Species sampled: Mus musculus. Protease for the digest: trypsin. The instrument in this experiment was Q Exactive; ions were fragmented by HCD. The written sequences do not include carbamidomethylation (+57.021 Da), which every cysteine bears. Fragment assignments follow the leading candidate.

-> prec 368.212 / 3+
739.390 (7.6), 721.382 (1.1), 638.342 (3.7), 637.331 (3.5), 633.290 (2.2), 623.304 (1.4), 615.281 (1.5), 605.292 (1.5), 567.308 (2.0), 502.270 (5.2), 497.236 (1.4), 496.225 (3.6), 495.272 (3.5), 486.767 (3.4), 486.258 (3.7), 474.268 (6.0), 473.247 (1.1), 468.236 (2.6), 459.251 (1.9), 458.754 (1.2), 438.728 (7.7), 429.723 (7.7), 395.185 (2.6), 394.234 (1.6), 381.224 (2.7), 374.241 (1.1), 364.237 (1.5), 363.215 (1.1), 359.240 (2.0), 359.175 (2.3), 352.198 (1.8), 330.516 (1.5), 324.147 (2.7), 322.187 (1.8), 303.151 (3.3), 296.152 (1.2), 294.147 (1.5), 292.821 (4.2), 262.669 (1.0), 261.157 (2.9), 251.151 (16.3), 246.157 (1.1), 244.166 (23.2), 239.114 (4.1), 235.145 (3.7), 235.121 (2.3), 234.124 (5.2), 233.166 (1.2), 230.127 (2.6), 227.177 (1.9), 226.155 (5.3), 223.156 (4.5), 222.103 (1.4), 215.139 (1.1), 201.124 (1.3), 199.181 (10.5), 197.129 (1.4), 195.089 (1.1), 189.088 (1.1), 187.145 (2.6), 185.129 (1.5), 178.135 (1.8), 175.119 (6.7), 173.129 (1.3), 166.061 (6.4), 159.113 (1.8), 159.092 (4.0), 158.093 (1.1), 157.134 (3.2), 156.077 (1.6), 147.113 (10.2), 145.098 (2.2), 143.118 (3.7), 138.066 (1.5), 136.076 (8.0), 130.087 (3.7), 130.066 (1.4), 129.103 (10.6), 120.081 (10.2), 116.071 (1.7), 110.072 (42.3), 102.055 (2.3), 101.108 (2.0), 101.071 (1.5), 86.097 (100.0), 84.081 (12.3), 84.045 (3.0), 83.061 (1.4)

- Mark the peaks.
  - y1, 147.113
- y2, 244.166
- y3, 381.224
- y4, 567.308
- y5, 638.342
- y6, 739.390
- y7^2+, 438.728
- y7^3+, 292.821
- y8^2+, 495.272
- y8^3+, 330.516
- b2, 227.177
- b3, 364.237
- y1-H2O, 129.103
- y1-NH3, 130.087
- y2-H2O, 226.155
- y3-H2O, 363.215
- y6-H2O, 721.382
- y7-H2O^2+, 429.723
- a2, 199.181
- internal LH-CO, 223.156
- internal HP, 235.121
- internal HT, 239.114
- internal LH, 251.151
- internal WH-CO, 296.152
- internal WH, 324.147
- internal LHT, 352.198
- internal AWH, 395.185
- K-NH3 immonium, 84.081
- L/I immonium, 86.097
- K immonium, 101.108
- H immonium, 110.072
- W immonium, 159.092

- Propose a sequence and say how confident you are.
  1. ILHTAWHPK (99%)